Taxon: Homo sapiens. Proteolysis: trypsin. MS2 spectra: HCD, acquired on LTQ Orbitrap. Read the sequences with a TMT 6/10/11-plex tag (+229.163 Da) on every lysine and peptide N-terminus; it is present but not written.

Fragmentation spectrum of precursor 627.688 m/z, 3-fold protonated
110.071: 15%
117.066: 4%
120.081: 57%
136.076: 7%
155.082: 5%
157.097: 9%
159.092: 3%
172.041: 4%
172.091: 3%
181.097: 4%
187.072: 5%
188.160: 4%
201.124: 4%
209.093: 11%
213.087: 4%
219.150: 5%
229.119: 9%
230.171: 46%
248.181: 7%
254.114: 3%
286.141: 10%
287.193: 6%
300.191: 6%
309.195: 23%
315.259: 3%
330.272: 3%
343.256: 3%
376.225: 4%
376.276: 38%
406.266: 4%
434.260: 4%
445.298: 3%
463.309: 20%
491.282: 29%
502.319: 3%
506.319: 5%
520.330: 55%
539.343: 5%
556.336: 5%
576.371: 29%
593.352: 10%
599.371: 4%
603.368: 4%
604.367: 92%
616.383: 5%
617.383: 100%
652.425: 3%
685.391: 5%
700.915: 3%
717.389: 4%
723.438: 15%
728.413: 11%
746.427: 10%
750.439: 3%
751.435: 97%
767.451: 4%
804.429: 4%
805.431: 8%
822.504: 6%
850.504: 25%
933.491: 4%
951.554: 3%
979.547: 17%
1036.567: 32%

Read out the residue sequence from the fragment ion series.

The neutral mass calculated from the precursor m/z 627.688 and charge 3+ is 1880.042 Da.

y ladder from the C-terminus, baseline water + proton = 19.018:
y1 376.276: +357.258 = K(+229.16)
y2 463.309: +87.033 = S
y3 520.330: +57.021 = G
y4 617.383: +97.053 = P
y5 746.427: +129.044 = E
Delta (MH+ - last y): 1134.62 = a stretch that the mass alone does not identify

The b ladder begins at 1.007 (a proton) and is read from the N-terminus:
b1 287.193: +286.186 = G with the terminal +229.16
b2 434.260: +147.067 = F
b3 491.282: +57.022 = G
b4 604.367: +113.085 = L/I
b5 751.435: +147.068 = F
b6 850.504: +99.069 = V
b7 979.547: +129.043 = E
b8 1036.567: +57.020 = G

b 1036.567 plus y 746.427 differs from the neutral mass plus two protons by 99.06 = V

The matching peptide is GFGIFVEGVEPGSK; 1880.045 Da is its calculated mass. The ladders do not distinguish L from I.

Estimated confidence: high, 99%
Fragment matches: 120.08 [imm. F]; 155.08 [int(PG)]; 157.10 [int(GV)]; 187.07 [int(EG)]; 201.12 [int(VE-CO)]; 229.12 [int(VE)]; 230.17 [tag ion]; 286.14 [int(VEG)]; 287.19 [b1]; 300.19 [y4-H2O 2+]; 309.20 [y4 2+]; 376.28 [y1]; 406.27 [a2]; 434.26 [b2]; 445.30 [y2-H2O]; 463.31 [y2]; 491.28 [b3]; 502.32 [y3-H2O]; 520.33 [y3]; 576.37 [a4]; 599.37 [y4-H2O]; 604.37 [b4]; 617.38 [y4]; 723.44 [a5]; 728.41 [y5-H2O]; 746.43 [y5]; 751.44 [b5]; 822.50 [a6]; 850.50 [b6]; 951.55 [a7]; 979.55 [b7]; 1036.57 [b8]